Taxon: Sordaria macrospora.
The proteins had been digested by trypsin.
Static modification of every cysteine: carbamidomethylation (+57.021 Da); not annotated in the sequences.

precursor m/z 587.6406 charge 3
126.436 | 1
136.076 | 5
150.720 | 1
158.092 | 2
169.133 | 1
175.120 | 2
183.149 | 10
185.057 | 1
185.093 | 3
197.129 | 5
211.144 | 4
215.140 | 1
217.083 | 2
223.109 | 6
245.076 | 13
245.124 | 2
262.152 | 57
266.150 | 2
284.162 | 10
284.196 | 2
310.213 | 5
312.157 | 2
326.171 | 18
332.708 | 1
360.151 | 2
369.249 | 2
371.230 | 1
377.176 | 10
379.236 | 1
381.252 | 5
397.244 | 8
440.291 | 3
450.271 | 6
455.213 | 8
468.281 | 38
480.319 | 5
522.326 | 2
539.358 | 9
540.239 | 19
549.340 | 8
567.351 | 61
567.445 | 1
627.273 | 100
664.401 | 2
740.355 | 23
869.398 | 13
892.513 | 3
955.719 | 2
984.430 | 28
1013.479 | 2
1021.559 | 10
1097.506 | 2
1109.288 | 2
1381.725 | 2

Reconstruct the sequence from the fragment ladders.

A precursor at m/z 587.6406 with charge 3+ means a neutral mass of 1759.900 Da.

y-ion series, C-terminus onward, starting at 19.018 (water plus a proton):
y1 175.120: +156.102 = R
y2 262.152: +87.032 = S
y3 377.176: +115.024 = D
y4 540.239: +163.063 = Y
y5 627.273: +87.034 = S
y6 740.355: +113.082 = L/I
y7 869.398: +129.043 = E
y8 984.430: +115.032 = D
y9 1097.506: +113.076 = L/I
The last y ion falls 663.40 short of MH+, which corresponds to an open gap

b ions read from the N-terminal end; the starting point is a proton (1.007):
b2 185.093: +184.086 = a mass that would fit P + S
b3 284.162: +99.069 = V
b4 397.244: +113.082 = L/I
b5 468.281: +71.037 = A
b6 567.351: +99.070 = V
b7 664.401: +97.050 = P
b9 892.513: +228.112 = a mass that would fit D + L/I, or E + V, or M + P
b10 1021.559: +129.046 = E

Reading, N- to C-terminus: <184.086>VLAVPLDELSYDSR (unresolved stretches are given as masses). Leu and Ile weigh the same, so both are written L.

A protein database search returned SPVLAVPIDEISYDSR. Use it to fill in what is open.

SP accounts for the 184.086 gap (calc. 184.085).
Its calculated mass is 1759.899 Da, and the precursor gives 1759.900.

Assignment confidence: confident, 99%
Matched peaks:
136.076 Y immonium
158.092 y1-NH3
169.133 internal PV-CO
175.120 y1
183.149 internal PI-CO
185.093 b2
197.129 internal PV
211.144 internal PI
217.083 internal DE-CO
245.076 internal DE
245.124 y2-NH3
262.152 y2
266.150 b3-H2O
284.162 b3
284.196 internal VLA
310.213 internal PVL
326.171 internal PID
360.151 y3-NH3
369.249 a4
377.176 y3
379.236 b4-H2O
381.252 internal PVLA
397.244 b4
450.271 b5-H2O
455.213 internal PIDE
468.281 b5
480.319 internal PVLAV
539.358 a6
540.239 y4
549.340 b6-H2O
567.351 b6
627.273 y5
664.401 b7
740.355 y6
869.398 y7
892.513 b9
984.430 y8
1021.559 b10
1097.506 y9